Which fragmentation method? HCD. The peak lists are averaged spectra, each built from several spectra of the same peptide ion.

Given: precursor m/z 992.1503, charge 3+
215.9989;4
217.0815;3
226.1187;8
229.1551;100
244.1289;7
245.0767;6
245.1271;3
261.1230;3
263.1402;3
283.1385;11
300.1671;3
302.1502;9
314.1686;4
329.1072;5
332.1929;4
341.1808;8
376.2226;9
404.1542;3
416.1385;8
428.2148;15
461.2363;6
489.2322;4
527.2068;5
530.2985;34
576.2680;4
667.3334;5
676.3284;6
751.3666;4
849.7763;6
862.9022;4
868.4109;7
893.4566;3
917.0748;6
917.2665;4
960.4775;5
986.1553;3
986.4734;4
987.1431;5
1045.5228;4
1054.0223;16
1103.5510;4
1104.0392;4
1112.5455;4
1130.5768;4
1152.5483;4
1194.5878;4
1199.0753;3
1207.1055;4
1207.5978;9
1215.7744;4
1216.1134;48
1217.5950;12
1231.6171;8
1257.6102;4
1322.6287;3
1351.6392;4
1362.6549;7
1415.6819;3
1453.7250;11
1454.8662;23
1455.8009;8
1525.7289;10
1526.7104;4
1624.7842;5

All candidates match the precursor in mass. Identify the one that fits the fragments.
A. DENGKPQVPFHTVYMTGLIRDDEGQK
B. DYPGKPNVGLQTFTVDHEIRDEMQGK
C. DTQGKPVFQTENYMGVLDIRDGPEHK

DENGKPQVPFHTVYMTGLIRDDEGQK, choice A. Matching the b and y ions to the spectrum gives 17 for A, 2 for B and 3 for C.

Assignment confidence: very strong
Peak annotations:
217.08: a2+
245.08: b2+
300.17: internal NGK
332.19: y3+
416.14: b4+
461.24: y4+
527.21: b5-NH3+
576.27: y5+
667.33: b12-NH3++
868.41: b8+
960.48: y8+
986.16: precursor-H2O+++
986.47: precursor-NH3+++
1045.52: y18-NH3++
1054.02: y18++
1103.55: y19++
1104.04: y19++ isotope
1112.55: b10+
1130.58: y10+
1207.11: y21-H2O++
1207.60: y21-NH3++
1216.11: y21++
1231.62: y11+
1257.61: b22++
1362.65: y12+
1525.73: y13+
1526.71: y13+ isotope
1624.78: y14+